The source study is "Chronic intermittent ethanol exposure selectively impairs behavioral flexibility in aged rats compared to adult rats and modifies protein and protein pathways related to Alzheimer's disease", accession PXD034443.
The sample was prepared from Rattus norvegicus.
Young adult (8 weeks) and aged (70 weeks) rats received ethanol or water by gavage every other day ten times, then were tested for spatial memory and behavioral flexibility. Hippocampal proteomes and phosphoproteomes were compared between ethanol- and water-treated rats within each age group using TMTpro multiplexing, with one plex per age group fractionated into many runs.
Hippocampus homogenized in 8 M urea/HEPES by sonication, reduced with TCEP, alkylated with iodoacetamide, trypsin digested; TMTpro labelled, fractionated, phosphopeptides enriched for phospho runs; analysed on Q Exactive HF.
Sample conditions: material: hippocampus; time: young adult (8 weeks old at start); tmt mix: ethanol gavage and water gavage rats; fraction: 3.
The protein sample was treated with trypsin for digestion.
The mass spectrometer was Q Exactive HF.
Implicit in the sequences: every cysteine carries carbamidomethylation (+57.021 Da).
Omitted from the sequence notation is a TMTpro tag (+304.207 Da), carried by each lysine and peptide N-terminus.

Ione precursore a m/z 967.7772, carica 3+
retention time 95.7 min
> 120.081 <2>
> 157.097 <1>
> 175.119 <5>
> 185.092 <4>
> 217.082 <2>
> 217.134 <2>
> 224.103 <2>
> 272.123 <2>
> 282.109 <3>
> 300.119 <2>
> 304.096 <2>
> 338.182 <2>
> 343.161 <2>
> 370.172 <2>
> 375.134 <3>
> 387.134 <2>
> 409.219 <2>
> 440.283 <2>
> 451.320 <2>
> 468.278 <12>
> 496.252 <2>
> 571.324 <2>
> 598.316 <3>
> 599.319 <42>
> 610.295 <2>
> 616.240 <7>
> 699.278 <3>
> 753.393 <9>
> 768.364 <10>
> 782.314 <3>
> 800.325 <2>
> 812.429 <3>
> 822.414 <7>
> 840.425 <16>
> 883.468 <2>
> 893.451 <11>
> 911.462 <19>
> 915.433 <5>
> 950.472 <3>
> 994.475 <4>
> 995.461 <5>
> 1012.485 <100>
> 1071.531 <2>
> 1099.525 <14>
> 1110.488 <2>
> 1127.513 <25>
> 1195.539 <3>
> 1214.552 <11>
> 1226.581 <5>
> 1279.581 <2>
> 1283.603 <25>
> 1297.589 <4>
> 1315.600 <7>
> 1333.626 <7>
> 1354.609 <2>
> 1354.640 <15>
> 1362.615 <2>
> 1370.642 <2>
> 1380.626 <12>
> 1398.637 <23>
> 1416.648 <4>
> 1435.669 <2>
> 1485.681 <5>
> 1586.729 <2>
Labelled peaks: y1 (175.119) | y2 (338.182) | y3 (409.219) | y4 (496.252) | y5 (610.295) | y7 (768.364) | y8 (915.433) | y9 (1012.485) | y10 (1127.513) | y11 (1226.581) | y12 (1283.603) | y13 (1354.640) | y14 (1485.681) | y15 (1586.729) | b1 (468.278) | b2 (599.319) | b4 (753.393) | b5 (840.425) | b6 (911.462) | b8 (1099.525) | b9 (1214.552) | b10 (1315.600) | b11 (1416.648) | y9-H2O (994.475) | y9-NH3 (995.461) | y10-NH3 (1110.488) | b5-H2O (822.414) | b6-H2O (893.451) | b7-H2O (950.472) | b10-H2O (1297.589) | b11-H2O (1398.637) | a1 (440.283) | a2 (571.324) | a5 (812.429) | a6 (883.468) | a8 (1071.531) | internal GV (157.097) | internal DT (217.082) | internal GVD (272.123) | internal GMD (304.096) | internal AGVD (343.161) | internal PGSAG (370.172) | internal AGMD (375.134) | imm. F (120.081)
Peptide candidates: {"YMPGSAGMDTTMAGVDPFTGNSAYR": "high, 99%"}
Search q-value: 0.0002
From protein: Phospholipase A-2-activating protein (Plaa, P54319)
Position in protein: 500-524
Precursor neutral mass: 2900.310 Da
Order taken from the database: P3-G4, G7-M8, T19-G20